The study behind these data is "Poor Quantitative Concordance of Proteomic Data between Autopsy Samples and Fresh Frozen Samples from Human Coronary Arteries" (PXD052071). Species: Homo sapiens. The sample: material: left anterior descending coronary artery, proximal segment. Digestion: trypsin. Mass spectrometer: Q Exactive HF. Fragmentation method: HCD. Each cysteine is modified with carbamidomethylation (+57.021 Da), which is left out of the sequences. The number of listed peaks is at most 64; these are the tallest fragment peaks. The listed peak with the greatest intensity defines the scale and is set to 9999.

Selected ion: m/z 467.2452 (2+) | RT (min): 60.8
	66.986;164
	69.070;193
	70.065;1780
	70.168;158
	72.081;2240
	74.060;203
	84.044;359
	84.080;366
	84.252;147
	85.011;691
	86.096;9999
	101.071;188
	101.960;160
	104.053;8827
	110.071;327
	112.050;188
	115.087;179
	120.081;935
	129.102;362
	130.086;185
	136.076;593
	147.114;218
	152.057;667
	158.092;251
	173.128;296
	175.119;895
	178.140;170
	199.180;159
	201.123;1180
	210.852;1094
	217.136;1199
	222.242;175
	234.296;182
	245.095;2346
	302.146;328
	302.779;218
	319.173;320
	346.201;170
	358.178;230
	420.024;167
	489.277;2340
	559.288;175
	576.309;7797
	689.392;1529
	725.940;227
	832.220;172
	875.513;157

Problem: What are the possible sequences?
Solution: [+42.0106]-AMISGLSGR (0.99)

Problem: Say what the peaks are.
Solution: 86.096 -> immonium L/I, 104.053 -> immonium M, 158.092 -> y1-NH3+, 173.128 -> int IS-CO, 175.119 -> y1+, 201.123 -> int IS, 245.095 -> b2+, 302.146 -> y3-NH3+, 319.173 -> y3+, 358.178 -> b3+, 489.277 -> y5+, 559.288 -> y6-NH3+, 576.309 -> y6+, 689.392 -> y7+

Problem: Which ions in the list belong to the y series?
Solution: y1, y3, y5, y6 and y7.